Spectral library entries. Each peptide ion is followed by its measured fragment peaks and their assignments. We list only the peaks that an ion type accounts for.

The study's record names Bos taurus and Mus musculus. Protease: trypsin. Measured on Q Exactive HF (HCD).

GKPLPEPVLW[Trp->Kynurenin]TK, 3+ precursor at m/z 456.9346
102.055: 22 imm E
129.102: 100 y1-H2O+
130.086: 15 y1-NH3+
147.113: 39 y1+
186.123: 33 b2+
230.148: 14 y2-H2O+
247.158: 13 b5++
248.160: 43 y2+
283.175: 16 b3+
310.212: 13 internal PVL
379.232: 34 b4-NH3+
396.260: 74 b4+
405.212: 12 internal LW[Trp->Kynurenin]T
421.206: 30 y3-NH3+
438.232: 23 y3+
493.312: 12 b5+
500.286: 19 internal PVLW[Trp->Kynurenin]
551.319: 58 y4+
650.383: 29 y5+
747.439: 64 y6+
ID confidence: 90%

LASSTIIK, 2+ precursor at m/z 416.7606
74.061: 2 imm T
84.081: 9 imm K-NH3
86.097: 100 imm L/I
129.102: 12 y1-H2O+
130.087: 8 y1-NH3+
147.113: 18 y1+
157.134: 30 a2+
159.077: 2 internal AS
185.129: 14 b2+
187.144: 3 internal TI-CO
197.129: 2 internal TI-H2O
215.139: 3 internal TI
242.186: 2 y2-H2O+
258.109: 8 internal SST-H2O
260.197: 11 y2+
276.119: 4 internal SST
373.281: 3 y3+
389.201: 6 internal SSTI
432.247: 2 a5+
442.228: 5 b5-H2O+
460.237: 2 b5+
648.395: 7 y6+
719.429: 2 y7+
ID confidence: 95%

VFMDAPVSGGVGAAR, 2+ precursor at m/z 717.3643
120.081: 31 imm F
169.134: 12 internal PV-CO
175.119: 17 y1+
187.109: 6 internal VS
197.129: 9 internal PV
219.149: 47 a2+
247.075: 6 internal MD
247.143: 24 b2+
318.112: 9 internal MDA
394.144: 9 internal FMD
465.181: 7 internal FMDA
493.210: 6 b4+
587.319: 11 y7+
674.354: 23 y8+
773.421: 11 y9+
870.479: 100 y10+
941.510: 30 y11+
1056.537: 20 y12+
1187.585: 18 y13+
ID confidence: 99%